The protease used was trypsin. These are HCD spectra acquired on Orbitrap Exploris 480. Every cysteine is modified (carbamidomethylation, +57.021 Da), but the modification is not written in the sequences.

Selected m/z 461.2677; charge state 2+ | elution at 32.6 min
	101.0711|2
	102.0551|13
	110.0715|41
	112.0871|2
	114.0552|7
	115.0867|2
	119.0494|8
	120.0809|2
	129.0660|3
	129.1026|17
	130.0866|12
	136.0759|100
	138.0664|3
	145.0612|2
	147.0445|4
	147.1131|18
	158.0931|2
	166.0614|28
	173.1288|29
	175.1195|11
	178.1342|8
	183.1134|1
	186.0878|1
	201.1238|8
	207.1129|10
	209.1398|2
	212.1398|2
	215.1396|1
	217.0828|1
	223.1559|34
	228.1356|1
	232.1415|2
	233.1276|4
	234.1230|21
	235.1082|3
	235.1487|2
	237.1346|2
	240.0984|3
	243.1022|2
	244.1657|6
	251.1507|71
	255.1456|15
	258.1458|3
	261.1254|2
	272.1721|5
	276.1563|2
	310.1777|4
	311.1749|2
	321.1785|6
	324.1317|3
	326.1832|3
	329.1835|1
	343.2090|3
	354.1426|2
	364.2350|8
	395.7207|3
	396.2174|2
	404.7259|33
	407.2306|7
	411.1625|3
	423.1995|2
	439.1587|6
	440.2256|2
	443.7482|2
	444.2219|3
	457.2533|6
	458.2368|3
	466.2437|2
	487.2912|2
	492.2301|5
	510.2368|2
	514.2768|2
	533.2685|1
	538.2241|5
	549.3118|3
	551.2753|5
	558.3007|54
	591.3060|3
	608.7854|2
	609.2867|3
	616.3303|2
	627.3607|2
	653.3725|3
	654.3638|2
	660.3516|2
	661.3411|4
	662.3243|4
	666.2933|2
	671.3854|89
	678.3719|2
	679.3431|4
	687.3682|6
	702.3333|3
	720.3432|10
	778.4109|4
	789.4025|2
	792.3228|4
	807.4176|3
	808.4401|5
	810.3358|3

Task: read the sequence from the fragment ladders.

The 2+ precursor ion, m/z 461.2677, has neutral mass 920.521 Da.

Reading from the C-terminal end, the y series starts at water plus a proton (19.018):
y1 175.1195: +156.1017 = R
y2 272.1721: +97.0526 = P
y3 343.2090: +71.0369 = A
y4 457.2533: +114.0443 = N
y5 558.3007: +101.0474 = T
y6 671.3854: +113.0847 = L/I
y7 808.4401: +137.0547 = H
Gap between the last y ion and the whole peptide (MH+): 113.09 = L/I

In the b series, reading runs from the N-terminus and begins at a proton (1.007):
b2 251.1507: +250.1434 = a gap that could be H + L/I
b3 364.2350: +113.0843 = L/I

The sequence assigned to this spectrum is LHITNAPR, and its computed mass is 920.519 Da. The steps do not tell L from I, so the letters chosen there are not shown by the ladders.

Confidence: very strong, 99%
Ions assigned: {"110.0715": "imm H", "112.0871": "imm R-NH3", "158.0931": "y1-NH3", "175.1195": "y1", "186.0878": "int. NA", "215.1396": "int. IT", "223.1559": "a2", "251.1507": "b2", "255.1456": "y2-NH3", "272.1721": "y2", "326.1832": "y3-NH3", "329.1835": "int. ITN", "343.2090": "y3", "364.2350": "b3", "395.7207": "y7-H2O++", "404.7259": "y7++", "440.2256": "y4-NH3", "457.2533": "y4", "466.2437": "int. HITN", "558.3007": "y5", "653.3725": "y6-H2O", "654.3638": "y6-NH3", "671.3854": "y6", "808.4401": "y7"}